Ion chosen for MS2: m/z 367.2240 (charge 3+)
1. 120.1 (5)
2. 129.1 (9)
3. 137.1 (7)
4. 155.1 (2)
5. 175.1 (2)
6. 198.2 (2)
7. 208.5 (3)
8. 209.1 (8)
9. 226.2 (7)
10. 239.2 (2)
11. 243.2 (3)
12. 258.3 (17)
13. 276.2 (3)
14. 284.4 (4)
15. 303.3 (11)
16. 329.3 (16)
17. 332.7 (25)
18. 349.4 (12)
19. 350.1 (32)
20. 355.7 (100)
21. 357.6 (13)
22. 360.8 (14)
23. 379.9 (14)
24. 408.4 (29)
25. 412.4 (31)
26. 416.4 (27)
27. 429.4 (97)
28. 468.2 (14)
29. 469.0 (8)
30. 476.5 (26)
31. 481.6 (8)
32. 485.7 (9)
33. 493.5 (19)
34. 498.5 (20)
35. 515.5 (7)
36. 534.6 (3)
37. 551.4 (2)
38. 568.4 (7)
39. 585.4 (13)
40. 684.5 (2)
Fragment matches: 175.1 is y1 | 226.2 is b2-NH3 | 243.2 is b2 | 258.3 is y4^2 | 284.4 is b5-H2O^2 | 303.3 is y2 | 329.3 is y8^3 | 379.9 is y6^2 | 416.4 is y3 | 429.4 is y7^2 | 493.5 is y8^2 | 515.5 is y4 | 568.4 is b5-NH3 | 585.4 is b5 | 684.5 is b6
Peptide call: NKVNEVIKR
Confidence: firm, 99%
Alternatives: nothing close
Theoretical neutral mass: 1098.6509 Da; Matched intensity: 39%; Bonds covered: 7 of 8; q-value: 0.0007; Source protein: Catabolite control protein A (ccpA, P67655); Protein positions: 35-43; Species: Staphylococcus aureus; Neutral mass: 1098.650 Da

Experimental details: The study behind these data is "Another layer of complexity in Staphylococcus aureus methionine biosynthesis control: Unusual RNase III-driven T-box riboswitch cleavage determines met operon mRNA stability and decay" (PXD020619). Species of origin: Staphylococcus aureus subsp. aureus str. Newman. Experimental condition: strain: Newman; material: cells; medium: chemically defined medium without methionine; treatment: methionine addition after methionine deprivation; dose: 10 mM methionine. Peptides were generated by digestion with trypsin. MS2 resolution: low (0.5 m/z tolerance).